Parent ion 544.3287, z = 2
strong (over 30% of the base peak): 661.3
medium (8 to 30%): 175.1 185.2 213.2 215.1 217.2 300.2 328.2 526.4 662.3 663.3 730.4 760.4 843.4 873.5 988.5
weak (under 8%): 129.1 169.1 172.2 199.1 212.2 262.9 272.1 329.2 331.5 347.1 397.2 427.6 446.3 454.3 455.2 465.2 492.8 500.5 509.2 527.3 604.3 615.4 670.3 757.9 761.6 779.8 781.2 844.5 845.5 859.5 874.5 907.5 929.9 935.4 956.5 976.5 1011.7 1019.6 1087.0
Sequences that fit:
- VDLVPYLLR, 0.99
PTMs: none | Calculated monoisotopic mass: 1086.6437 Da | Matched intensity: 46% | Bond coverage: 5 of 8
Ion assignments:
175.1	y1
215.1	b2
300.2	a3
328.2	b3
661.3	y5
662.3	y5 isotope
760.4	y6
873.5	y7
874.5	y7 isotope
988.5	y8

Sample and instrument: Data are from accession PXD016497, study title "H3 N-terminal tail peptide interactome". The biological source of the sample is Xenopus laevis. Experimental condition: material: egg extract; extract: biotinylated H3.3 N-terminal tail peptide pull-down, streptavidin beads. The protease here was trypsin. Measured on Orbitrap Fusion (HCD). MS2 resolution: low (0.5 m/z tolerance).